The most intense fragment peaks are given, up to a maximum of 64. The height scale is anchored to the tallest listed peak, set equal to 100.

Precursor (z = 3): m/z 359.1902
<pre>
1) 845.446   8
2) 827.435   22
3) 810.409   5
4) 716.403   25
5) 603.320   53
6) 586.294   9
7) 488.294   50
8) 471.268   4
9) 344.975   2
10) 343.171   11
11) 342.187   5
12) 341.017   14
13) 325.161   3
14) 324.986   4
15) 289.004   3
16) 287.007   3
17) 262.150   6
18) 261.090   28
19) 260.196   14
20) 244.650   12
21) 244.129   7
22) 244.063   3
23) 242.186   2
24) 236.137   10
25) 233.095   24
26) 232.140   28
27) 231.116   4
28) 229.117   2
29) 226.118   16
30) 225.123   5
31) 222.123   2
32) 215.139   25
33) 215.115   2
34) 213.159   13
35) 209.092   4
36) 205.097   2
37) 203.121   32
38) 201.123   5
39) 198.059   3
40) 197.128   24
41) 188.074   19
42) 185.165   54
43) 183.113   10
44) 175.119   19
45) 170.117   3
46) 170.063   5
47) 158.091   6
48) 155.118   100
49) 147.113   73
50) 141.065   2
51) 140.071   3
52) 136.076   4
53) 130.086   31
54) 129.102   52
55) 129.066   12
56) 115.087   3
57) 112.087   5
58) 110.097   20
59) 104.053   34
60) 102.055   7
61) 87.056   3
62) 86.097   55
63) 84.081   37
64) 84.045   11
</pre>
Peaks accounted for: 175.119 = y1 +R, 232.140 = y2 +G, 488.294 = y4 +KQ, 244.650 = y4^2+, 603.320 = y5 +D, 716.403 = y6 +I, 845.446 = y7 +E, 231.116 = b2 +VM, 158.091 = y1-NH3, 215.115 = y2-NH3, 342.187 = y3-H2O, 343.171 = y3-NH3, 471.268 = y4-NH3, 236.137 = y4-NH3^2+, 586.294 = y5-NH3, 827.435 = y7-H2O, 203.121 = a2, 84.045 = imm E-H2O, 84.081 = imm K-NH3, 86.097 = imm L/I, 102.055 = imm E, 104.053 = imm M, 112.087 = imm R-NH3
Potential peptides:
1) VMEIDKQGR (prob. 99%)
PTMs: none
Matched intensity: 42%
Backbone bonds with an ion: 6 of 8
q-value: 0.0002
Protein's organism: Priestia megaterium

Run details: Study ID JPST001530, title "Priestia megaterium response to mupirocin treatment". Sample organism: Priestia megaterium NBRC 15308 = ATCC 14581. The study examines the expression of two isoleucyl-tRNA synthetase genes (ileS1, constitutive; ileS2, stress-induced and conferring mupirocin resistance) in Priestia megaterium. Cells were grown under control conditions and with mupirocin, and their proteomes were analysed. Experimental condition: strain: NBRC 15308 (ATCC 14581). Digestion enzyme: trypsin. What were the spectra measured on? Q Exactive.